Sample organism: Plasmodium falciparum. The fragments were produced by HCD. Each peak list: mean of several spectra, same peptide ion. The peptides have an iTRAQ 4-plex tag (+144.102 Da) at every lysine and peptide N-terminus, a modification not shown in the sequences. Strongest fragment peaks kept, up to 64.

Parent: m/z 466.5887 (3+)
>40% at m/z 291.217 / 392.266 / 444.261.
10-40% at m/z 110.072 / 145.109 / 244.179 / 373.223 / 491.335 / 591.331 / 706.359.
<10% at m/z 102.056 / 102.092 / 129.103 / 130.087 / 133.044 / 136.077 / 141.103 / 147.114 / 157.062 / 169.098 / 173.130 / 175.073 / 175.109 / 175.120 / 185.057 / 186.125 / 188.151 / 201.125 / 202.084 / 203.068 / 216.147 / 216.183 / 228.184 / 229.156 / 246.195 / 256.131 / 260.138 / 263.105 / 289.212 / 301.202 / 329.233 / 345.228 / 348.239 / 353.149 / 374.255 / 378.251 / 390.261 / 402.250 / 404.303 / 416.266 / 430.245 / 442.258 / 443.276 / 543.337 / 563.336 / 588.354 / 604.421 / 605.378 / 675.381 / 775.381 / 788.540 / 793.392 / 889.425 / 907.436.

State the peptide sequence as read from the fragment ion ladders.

The uncharged mass of the precursor at m/z 466.5887 (3+) is 1396.744 Da.

y ions: C-terminus first, starting mass water plus a proton (19.018):
y1 291.217: +272.199 = K(+144.10)
y2 392.266: +101.049 = T
y3 491.335: +99.069 = V
y4 605.378: +114.043 = N
From the last y ion to the intact peptide (MH+): 792.37 = a gap, not read here

Take a proton (1.007) as the start and read the b series from the N-terminus:
b1 244.179: +243.172 = V with the terminal +144.10
b2 373.223: +129.044 = E
b3 444.261: +71.038 = A
b4 591.331: +147.070 = F
b5 706.359: +115.028 = D
b6 793.392: +87.033 = S
b7 907.436: +114.044 = N
Last b ion to MH+ minus water: 472.30 = a gap, not read here

Matched to VEAFDSNVTK, 1396.744 Da calc.

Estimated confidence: very strong, 99%
What each peak is:
102.056,imm. E
145.109,intact tag
173.130,internal VT-CO
175.073,internal DS-CO
185.057,internal DS-H2O
201.125,internal VT
202.084,internal SN
203.068,internal DS
216.183,a_1
244.179,b_1
263.105,internal FD
291.217,y_1
345.228,a_2
373.223,b_2
374.255,y_2-H2O
392.266,y_2
416.266,a_3
444.261,b_3
491.335,y_3
563.336,a_4
588.354,y_4-NH3
591.331,b_4
605.378,y_4
675.381,y_5-NH3
706.359,b_5
775.381,b_6-H2O
793.392,b_6
889.425,b_7-H2O
907.436,b_7